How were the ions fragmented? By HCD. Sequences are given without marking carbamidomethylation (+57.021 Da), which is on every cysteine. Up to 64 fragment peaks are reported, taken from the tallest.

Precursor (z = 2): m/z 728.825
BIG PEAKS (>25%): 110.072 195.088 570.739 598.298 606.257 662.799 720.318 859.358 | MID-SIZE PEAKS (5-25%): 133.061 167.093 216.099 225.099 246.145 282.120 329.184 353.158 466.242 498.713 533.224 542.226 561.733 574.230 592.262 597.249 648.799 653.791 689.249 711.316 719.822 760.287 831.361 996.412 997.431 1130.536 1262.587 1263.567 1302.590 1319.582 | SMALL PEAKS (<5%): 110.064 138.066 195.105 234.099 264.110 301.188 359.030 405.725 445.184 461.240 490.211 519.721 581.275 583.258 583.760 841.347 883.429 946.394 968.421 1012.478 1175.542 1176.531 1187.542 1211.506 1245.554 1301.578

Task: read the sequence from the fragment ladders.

The precursor ion (m/z 728.825, charge 2+) has a neutral mass of 1455.635 Da.

Take water plus a proton (19.018) as the start and read the y series from the C-terminus:
y1 133.061: +114.043 = N
y2 246.145: +113.084 = L/I
y(n) 461.240: +215.095 = a gap that may be N + T, or Q + S (this step gives no order)
y(n) 598.298: +137.058 = H
y(n) 883.429: +285.131 = a gap that may be E + R, or V + W (this step gives no order)
y(n) 1012.478: +129.049 = E
y(n) 1175.542: +163.064 = Y
y(n) 1319.582: +144.040 = a gap that may be G + S (this step gives no order)
Subtracting the last y ion from MH+: 137.06 = H

b ladder (N-terminus first), start = proton (1.007):
b2 195.088: +194.081 = a gap that may be G + H (this step gives no order)
b3 282.120: +87.032 = S
b4 445.184: +163.064 = Y
b5 574.230: +129.046 = E
b6 689.249: +115.019 = D
b7 760.287: +71.038 = A
b8 859.358: +99.071 = V
b9 996.412: +137.054 = H
b(n) 1211.506: +215.094 = a gap that may be N + T, or Q + S (this step gives no order)
Remainder from the last b ion to MH+ minus water: 227.13 = a gap that may be A + R, or L/I + N, or Q + V (this step gives no order)

Given the precursor mass, the b ion at 195.088 and the y ion at 1319.582 break bonds that are 57.02 apart: G

The steps fix HGSYEDAVH[gap 215.094]LN, where a mass stands for residues that they leave open. L stands for leucine or isoleucine, which have the same mass.

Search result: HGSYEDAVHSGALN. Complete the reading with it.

The gap of 215.094 is SGA, calculated 215.091.
Whole peptide: calculated 1455.638 Da, measured 1455.635.

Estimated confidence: near certain
Identified fragments: imm H 110.072; y1 133.061; a2 167.093; b2 195.088; internal SGA 216.099; internal HS 225.099; y2 246.145; b3-H2O 264.110; b3 282.120; internal SGAL 329.184; internal HSGA 353.158; b4 445.184; y5 461.240; b9^2 498.713; b10-H2O^2 533.224; b10^2 542.226; b11-H2O^2 561.733; b11^2 570.739; b5 574.230; y6-NH3 581.275; b12-H2O^2 597.249; y6 598.298; b12^2 606.257; b13-H2O^2 653.791; b13^2 662.799; b6 689.249; prec-H2O^2 719.822; prec-NH3^2 720.318; b7 760.287; a8 831.361; b8-H2O 841.347; b8 859.358; y9 883.429; a9 968.421; b9 996.412; y10 1012.478; y11 1175.542; b12 1211.506; y12-NH3 1245.554; y13-H2O 1301.578; y13 1319.582